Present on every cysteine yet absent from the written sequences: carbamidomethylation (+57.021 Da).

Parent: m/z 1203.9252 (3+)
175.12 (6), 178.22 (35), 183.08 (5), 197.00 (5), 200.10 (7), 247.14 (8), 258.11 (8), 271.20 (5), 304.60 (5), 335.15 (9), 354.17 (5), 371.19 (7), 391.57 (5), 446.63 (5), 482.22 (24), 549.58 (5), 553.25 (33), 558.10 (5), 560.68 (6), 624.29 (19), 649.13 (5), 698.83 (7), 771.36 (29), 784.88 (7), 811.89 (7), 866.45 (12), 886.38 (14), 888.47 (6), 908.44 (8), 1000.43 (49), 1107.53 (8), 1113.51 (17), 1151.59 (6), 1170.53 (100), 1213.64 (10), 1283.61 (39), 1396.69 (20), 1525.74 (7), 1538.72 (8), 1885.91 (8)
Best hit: FVTPWTRPLDVDAMNAAAQELLGLNDFAAFCR, very strong, 99%
Modified residues: only the fixed ones | Chemical formula: C162H245N43O47S2 | Calculated mass: 3608.7544 Da | Mass error: -0.2 ppm | Explained intensity: 74% | Source protein: tRNA pseudouridine synthase A (truA, I7FGI9) | Species: Mycolicibacterium smegmatis | Precursor neutral mass: 3608.754 Da
Explained peaks: 175.12: y1 +R; 335.15: y2 +C; 482.22: y3 +F; 553.25: y4 +A; 624.29: y5 +A; 771.36: y6 +F; 886.38: y7 +D; 1000.43: y8 +N; 1113.51: y9 +L; 1170.53: y10 +G; 1283.61: y11 +L; 1396.69: y12 +L; 1525.74: y13 +E; 247.14: b2 +FV; 888.47: b7; 1213.64: b10 +PLD; 1885.91: b17; 1107.53: b20²⁺ +AQE; 200.10: internal-AQ; 258.11: internal-QE; 371.19: internal-QEL

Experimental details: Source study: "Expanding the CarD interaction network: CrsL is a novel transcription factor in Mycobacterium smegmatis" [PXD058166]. Material from Mycolicibacterium smegmatis was analysed. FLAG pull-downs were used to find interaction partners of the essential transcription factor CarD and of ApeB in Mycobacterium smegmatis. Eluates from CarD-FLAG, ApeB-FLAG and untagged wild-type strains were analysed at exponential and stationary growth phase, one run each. The sample: material: cells; genotype: ApeB-FLAG; treatment: anhydrotetracycline induction; dose: 10 ng/mL anhydrotetracycline; time: stationary phase (24 h); medium: Middlebrook 7H9 with 0.2% glycerol and 0.05% Tween 80; extract: anti-FLAG immunoprecipitation eluate. The protein sample was treated with trypsin for digestion. Spectra were recorded on Orbitrap Fusion Lumos using HCD fragmentation.